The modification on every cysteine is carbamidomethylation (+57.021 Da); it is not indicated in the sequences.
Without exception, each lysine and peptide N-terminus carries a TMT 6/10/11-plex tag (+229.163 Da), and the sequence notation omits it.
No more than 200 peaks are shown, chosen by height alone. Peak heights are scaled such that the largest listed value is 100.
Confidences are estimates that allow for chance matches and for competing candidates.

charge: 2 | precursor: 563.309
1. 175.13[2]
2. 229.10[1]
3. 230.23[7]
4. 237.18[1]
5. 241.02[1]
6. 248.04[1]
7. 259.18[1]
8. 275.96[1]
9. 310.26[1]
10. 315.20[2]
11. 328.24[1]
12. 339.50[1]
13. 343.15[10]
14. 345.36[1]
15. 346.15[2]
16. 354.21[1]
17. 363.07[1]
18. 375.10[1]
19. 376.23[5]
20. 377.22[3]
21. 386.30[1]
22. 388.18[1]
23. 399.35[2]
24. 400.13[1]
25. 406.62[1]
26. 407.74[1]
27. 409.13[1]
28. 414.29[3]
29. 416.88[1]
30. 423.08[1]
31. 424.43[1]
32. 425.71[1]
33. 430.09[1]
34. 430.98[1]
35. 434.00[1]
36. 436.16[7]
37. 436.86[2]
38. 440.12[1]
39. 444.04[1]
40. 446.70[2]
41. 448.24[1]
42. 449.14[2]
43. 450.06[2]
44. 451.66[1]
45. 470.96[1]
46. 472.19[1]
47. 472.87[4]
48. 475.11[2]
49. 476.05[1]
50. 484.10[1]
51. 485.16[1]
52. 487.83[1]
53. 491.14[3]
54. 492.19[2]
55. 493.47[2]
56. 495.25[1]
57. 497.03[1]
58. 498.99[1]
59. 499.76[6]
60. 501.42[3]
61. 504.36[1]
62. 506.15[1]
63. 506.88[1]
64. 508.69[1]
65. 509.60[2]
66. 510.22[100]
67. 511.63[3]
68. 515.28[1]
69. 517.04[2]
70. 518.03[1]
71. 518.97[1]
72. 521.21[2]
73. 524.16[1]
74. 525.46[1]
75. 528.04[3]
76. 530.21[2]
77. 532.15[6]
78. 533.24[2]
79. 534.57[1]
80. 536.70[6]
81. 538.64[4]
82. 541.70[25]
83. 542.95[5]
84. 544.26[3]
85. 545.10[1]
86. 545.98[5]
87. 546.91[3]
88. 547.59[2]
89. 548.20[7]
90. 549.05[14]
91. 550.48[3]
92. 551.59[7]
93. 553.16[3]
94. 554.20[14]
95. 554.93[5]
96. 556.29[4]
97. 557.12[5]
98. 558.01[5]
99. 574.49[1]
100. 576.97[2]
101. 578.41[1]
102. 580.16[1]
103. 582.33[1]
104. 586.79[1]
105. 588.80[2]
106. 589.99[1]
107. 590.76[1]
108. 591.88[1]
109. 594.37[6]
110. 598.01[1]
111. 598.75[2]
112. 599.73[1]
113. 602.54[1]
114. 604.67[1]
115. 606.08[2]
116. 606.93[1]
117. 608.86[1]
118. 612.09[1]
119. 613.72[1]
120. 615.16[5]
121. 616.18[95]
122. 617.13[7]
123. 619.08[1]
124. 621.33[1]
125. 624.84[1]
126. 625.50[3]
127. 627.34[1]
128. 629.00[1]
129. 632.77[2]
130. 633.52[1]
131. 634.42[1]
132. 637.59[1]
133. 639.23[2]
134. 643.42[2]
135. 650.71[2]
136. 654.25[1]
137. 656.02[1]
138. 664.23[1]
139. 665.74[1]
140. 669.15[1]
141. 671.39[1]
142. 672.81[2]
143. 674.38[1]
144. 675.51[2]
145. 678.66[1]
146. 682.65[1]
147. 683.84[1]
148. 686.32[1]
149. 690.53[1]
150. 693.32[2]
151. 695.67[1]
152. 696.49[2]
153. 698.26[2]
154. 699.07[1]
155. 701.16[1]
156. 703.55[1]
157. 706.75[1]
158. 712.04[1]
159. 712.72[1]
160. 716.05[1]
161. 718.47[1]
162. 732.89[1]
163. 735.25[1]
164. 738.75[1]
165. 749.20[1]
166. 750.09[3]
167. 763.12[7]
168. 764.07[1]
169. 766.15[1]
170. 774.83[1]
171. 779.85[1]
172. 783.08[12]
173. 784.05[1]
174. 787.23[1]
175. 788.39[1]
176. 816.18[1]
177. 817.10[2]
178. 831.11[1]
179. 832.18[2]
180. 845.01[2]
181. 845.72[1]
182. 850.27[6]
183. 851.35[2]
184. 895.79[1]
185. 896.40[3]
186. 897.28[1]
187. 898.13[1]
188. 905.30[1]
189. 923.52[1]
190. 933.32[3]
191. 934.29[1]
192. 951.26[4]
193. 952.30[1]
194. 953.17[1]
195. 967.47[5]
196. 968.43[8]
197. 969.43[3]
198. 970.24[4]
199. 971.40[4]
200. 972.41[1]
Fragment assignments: {"510.22": "y4", "783.08": "y7", "343.15": "b1", "414.29": "b2", "616.18": "b4", "850.27": "b6", "951.26": "b7", "933.32": "b7-H2O", "554.20": "precursor-H2O(2+)", "617.13": "b4 isotope", "784.05": "y7 isotope", "851.35": "b6 isotope", "934.29": "b7-H2O isotope", "952.30": "b7 isotope"}
Interpretation: LASDFSTR (99%)
Mods: only the fixed ones; Theoretical neutral mass: 1124.6029 Da; Bonds covered: 5 of 7; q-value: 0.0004; Protein: Interferon regulatory factor 2-binding protein 2 (Irf2bp2, E9Q1P8); Position in protein: 124-131; Organism: Mus musculus; Order taken from the database: S3-D4, F5-S6

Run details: Taxonomy: Mus musculus. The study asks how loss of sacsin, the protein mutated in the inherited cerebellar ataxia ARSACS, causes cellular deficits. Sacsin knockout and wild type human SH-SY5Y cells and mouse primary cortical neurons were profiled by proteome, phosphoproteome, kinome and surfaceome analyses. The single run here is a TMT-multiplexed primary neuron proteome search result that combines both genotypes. Proteins were subjected to digestion with trypsin. The experiment used CID for fragmentation. MS2 resolution: low (0.5 m/z tolerance).